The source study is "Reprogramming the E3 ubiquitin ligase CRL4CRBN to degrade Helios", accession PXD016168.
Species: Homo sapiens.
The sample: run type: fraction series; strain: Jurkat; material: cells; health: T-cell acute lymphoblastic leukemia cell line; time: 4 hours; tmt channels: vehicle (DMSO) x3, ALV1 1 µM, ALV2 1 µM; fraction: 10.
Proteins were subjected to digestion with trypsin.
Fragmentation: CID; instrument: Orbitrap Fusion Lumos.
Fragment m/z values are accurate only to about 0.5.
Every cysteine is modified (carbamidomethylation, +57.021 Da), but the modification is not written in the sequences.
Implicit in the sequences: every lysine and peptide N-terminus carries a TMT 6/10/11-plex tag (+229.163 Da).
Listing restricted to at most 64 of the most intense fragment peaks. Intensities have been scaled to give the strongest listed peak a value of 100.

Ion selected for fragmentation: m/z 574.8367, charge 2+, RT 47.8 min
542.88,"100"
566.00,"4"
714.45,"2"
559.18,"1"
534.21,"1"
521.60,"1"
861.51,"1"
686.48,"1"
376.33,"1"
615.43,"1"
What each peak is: 615.43 b4 | 714.45 b5 | 861.51 b6 | 566.00 precursor-H2O^2
Matches: {"ASNIVM[Oxidation]LR": "90%"}
PTMs: oxidation on M6
Molecular formula: C46[13C]4H90N13[15N]O14S
Backbone bonds with an ion: 3 of 7
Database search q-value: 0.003
Observed mass: 1147.659 Da
Order taken from the database: A1-I4, L7-R8